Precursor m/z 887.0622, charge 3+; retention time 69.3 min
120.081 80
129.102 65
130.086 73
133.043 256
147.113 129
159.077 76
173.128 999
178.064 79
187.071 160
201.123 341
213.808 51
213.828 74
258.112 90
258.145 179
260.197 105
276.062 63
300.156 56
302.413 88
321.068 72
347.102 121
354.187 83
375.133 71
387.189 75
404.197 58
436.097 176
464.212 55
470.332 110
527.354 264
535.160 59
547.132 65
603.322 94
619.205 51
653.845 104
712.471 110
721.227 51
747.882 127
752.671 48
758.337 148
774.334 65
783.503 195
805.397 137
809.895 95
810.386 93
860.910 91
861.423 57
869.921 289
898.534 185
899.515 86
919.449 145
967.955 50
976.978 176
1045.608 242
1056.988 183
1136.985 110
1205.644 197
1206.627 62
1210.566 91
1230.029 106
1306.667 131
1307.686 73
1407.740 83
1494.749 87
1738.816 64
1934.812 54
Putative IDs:
1. SLGEC(+57.02)C(+57.02)DVEDSTTC(+57.02)FNAK(+58.01)GPLLK, moderate
Explained peaks:
147.113 → y1 +K
260.197 → y2 +L
470.332 → y4 +PL
527.354 → y5 +G
898.534 → y8 +NAK(+58.01)
1045.608 → y9 +F
1205.644 → y10 +C(+57.02)
603.322 → y10++
1306.667 → y11 +T
653.845 → y11++
1407.740 → y12 +T
1494.749 → y13 +S
747.882 → y13++
805.397 → y14++ +D
1738.816 → y15 +E
869.921 → y15++
919.449 → y16++ +V
976.978 → y17++ +D
1056.988 → y18++ +C(+57.02)
1136.985 → y19++ +C(+57.02)
1230.029 → y21++ +GE
201.123 → b2 +SL
258.145 → b3 +G
387.189 → b4 +E
129.102 → y1-H2O
130.086 → y1-NH3
860.910 → y15-H2O++
861.423 → y15-NH3++
967.955 → y17-H2O++
173.128 → a2
159.077 → internal-GE-CO
187.071 → internal-GE
276.062 → internal-C(+57.02)D
300.156 → internal-LGE
321.068 → internal-C(+57.02)C(+57.02)
347.102 → internal-GEC(+57.02)
375.133 → internal-C(+57.02)DV
436.097 → internal-C(+57.02)C(+57.02)D
535.160 → internal-C(+57.02)C(+57.02)DV
120.081 → imm F
133.043 → imm C(cam)

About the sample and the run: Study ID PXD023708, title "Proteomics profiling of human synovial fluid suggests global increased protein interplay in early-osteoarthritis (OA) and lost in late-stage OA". This one is from Homo sapiens. Digestion protease: trypsin. Peptides were fragmented with HCD and the spectra were recorded on Q Exactive HF-X.